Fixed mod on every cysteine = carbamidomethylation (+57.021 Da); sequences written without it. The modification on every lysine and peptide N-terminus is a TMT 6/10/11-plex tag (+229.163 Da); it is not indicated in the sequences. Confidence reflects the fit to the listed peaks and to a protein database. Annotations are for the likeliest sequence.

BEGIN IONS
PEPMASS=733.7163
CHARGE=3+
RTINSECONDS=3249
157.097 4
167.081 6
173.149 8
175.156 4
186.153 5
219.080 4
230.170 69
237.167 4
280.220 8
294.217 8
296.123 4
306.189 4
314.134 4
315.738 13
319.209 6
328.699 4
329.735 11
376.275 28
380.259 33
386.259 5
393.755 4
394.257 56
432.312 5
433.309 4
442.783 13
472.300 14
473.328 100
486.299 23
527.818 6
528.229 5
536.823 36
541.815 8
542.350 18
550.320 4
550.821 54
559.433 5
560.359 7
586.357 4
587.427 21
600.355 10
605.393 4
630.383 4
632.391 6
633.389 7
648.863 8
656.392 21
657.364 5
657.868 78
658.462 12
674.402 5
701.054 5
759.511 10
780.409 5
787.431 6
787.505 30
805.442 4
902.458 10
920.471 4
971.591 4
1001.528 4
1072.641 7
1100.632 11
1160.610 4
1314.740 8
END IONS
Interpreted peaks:
  376.275 y1 +K
  473.328 y2 +P
  237.167 y2++
  587.427 b1 +K
  294.217 b1++
  658.462 b2 +A
  329.735 b2++
  787.505 b3 +E
  394.257 b3++
  442.783 b4++ +P
  971.591 b5 +S
  486.299 b5++
  1100.632 b6 +E
  550.821 b6++
  600.355 b7++ +V
  1314.740 b8 +D
  657.868 b8++
  780.409 b10++ +MN
  542.350 y3-H3PO4
  656.392 y4-H3PO4
  328.699 y4-H3PO4++
  787.431 y5-H3PO4
  902.458 y6-H3PO4
  1001.528 y7-H3PO4
  541.815 b6-H2O++
  648.863 b8-H2O++
  559.433 a1
  759.511 a3
  1072.641 a6
  701.054 p-H3PO4+++
  296.123 int EPS-H2O
  314.134 int EPS
  528.229 int PSEVD
  230.170 intact tag
Putative peptide: KAEPSEVDMNS[+79.9663]PK
How sure: high, 99%
Competing matches: none close
PTMs: phosphorylation on S11
Monoisotopic mass: 2198.1263 Da
Precursor mass error: +0.4 ppm
Share of listed intensity explained: 75%
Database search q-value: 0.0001
From protein: Nucleolar RNA helicase 2 (DDX21, Q9NR30)
Protein positions: 61-73
Observed mass: 2198.127 Da
Order not shown by the fragments: M9-N10

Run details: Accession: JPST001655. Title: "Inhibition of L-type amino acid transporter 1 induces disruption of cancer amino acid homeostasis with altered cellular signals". Sample species: Homo sapiens. Conditions of this sample: material: biliary tract cancer cells; strain: KKU-100; time: 15 min; extract: Fe(III)-IMAC phosphopeptide enrichment. Enzymatic digestion was performed using trypsin. The instrument was Q Exactive.